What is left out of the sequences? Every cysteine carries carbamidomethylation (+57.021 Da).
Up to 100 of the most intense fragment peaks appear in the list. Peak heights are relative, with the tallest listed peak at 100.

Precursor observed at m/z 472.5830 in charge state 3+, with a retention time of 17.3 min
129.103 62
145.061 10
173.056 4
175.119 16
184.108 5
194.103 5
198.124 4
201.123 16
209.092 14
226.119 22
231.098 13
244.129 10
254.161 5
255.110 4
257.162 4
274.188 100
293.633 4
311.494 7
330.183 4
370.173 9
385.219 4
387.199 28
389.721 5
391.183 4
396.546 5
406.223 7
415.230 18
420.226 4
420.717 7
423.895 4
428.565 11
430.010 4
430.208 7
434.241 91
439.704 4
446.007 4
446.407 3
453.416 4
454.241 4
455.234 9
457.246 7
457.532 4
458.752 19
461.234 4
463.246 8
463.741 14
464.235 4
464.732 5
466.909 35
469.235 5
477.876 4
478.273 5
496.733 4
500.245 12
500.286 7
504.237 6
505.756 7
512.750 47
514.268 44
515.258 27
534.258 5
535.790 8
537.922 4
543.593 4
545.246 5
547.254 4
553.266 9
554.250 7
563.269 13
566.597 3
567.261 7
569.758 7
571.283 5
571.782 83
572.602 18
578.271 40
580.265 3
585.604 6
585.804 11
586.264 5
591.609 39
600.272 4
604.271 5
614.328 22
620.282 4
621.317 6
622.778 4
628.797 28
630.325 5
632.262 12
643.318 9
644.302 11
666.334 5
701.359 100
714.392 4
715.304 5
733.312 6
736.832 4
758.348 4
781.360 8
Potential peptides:
#1 DIRDKERNDVR	99%
Elemental formula: C56H98N22O21
Calculated monoisotopic mass: 1414.7277 Da
Explained intensity: 36%
From protein: Protein PRRC2C-like (LOC113493000, A0A7E5VE28)
Precursor neutral mass: 1414.727 Da
Peaks accounted for: y1 (175.12), b3-H2O++ (184.11), a2 (201.12), y2-NH3 (257.16), y2 (274.19), y5++ (330.18), b3 (385.22), y9+++ (396.55), y10+++ (434.24), b7++ (457.25), y7++ (458.75), precursor-NH3+++ (466.91), b4 (500.25), b8-NH3++ (505.76), b8++ (514.27), b9-NH3++ (563.27), b9++ (571.78), y9-NH3++ (585.80), b10++ (621.32)

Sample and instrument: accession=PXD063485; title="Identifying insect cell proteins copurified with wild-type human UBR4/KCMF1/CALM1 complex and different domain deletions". The sample analysed here came from Trichoplusia ni. Experimental condition: strain: High Five cells; material: purified recombinant human UBR4/KCMF1/CALM1 complex with copurified insect proteins; extract: HisTrap affinity and size-exclusion purification. Digestion: Asp-N. MS/MS on Orbitrap Exploris 480, fragmentation by HCD.